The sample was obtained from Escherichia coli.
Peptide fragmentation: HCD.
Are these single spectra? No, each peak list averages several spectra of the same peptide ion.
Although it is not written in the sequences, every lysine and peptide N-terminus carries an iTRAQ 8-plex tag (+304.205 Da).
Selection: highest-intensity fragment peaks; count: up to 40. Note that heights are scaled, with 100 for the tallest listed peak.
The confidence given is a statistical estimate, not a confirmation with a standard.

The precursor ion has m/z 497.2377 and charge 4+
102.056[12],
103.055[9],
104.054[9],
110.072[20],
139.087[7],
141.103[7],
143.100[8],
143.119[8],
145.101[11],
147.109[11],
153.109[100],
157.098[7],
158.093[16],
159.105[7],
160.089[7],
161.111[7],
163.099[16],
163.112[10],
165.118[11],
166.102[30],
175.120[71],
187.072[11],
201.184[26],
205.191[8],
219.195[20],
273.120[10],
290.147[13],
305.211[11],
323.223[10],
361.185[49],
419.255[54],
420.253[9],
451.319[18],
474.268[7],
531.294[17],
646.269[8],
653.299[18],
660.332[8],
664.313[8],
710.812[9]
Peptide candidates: {"NFDNMREDEGLADR": "99%"}
Molecular formula: C74[13C]7H128N25[15N]O30S
Protein: Alkyl hydroperoxide reductase C (ahpC, P0AE08)
Protein's organism: Escherichia coli
Residues whose order the peaks leave open: N4-D8
Explained peaks:
mz,ion
175.120,y1
419.255,b1
361.185,y3
653.299,y11^2
531.294,y5
158.093,y1-17
290.147,y2
102.056,immonium E
187.072,int(EG)
305.211,cleaved tag
273.120,y2-17
710.812,y12^2
420.253,b1 iso1
104.054,immonium M
660.332,y6
474.268,y4